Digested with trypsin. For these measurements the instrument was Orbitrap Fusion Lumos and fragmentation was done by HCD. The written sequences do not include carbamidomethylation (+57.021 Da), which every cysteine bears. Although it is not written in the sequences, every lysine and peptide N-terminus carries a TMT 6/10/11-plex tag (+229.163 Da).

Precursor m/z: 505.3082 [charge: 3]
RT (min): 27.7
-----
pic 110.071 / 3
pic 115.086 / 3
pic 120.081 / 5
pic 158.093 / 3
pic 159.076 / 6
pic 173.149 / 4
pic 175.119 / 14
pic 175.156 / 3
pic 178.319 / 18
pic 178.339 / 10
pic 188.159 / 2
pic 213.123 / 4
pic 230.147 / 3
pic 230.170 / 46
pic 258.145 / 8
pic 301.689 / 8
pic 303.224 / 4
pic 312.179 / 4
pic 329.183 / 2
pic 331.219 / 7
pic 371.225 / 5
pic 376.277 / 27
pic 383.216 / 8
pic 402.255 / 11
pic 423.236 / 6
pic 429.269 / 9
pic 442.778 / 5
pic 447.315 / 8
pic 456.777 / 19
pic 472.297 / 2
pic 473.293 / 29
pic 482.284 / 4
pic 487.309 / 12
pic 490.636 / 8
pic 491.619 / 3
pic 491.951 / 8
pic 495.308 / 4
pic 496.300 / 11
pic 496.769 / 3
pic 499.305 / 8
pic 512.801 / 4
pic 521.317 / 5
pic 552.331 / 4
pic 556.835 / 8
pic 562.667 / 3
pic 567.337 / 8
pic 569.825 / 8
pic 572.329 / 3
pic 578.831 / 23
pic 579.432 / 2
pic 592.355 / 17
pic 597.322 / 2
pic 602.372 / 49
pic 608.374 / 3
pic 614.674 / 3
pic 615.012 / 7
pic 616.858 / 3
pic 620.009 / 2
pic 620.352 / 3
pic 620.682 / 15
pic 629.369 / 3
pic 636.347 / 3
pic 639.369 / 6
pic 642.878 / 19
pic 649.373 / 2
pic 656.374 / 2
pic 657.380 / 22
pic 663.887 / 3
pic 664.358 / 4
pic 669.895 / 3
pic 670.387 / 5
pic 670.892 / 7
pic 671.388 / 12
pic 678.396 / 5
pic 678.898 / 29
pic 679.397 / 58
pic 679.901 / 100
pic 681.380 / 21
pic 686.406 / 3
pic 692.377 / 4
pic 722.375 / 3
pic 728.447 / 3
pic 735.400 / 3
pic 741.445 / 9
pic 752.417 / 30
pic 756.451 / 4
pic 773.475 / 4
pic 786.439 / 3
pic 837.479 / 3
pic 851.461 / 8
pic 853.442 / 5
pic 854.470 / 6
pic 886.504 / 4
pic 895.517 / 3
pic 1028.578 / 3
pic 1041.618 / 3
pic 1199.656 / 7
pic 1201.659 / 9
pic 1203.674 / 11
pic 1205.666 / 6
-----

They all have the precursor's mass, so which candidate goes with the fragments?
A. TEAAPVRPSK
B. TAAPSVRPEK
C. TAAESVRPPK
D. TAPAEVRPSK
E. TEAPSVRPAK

B

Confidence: firm
Fragment assignments: 230.170 tag ion, 301.689 y_3++, 303.224 a_1+, 331.219 b_1+, 371.225 y_4-NH3++, 376.277 y_1+, 402.255 b_2+, 456.777 b_7++, 473.293 b_3+, 487.309 y_2-H2O+, 496.300 b_8-H2O++, 499.305 precursor-H2O+++, 512.801 y_7-NH3++, 521.317 y_7++, 552.331 b_4-H2O+, 556.835 y_8++, 569.825 b_9++, 592.355 y_9++, 602.372 y_3+, 639.369 b_5-H2O+, 657.380 b_5+, 728.447 a_6+, 741.445 y_4-NH3+, 756.451 b_6+, 895.517 b_7-NH3+, 1041.618 y_7+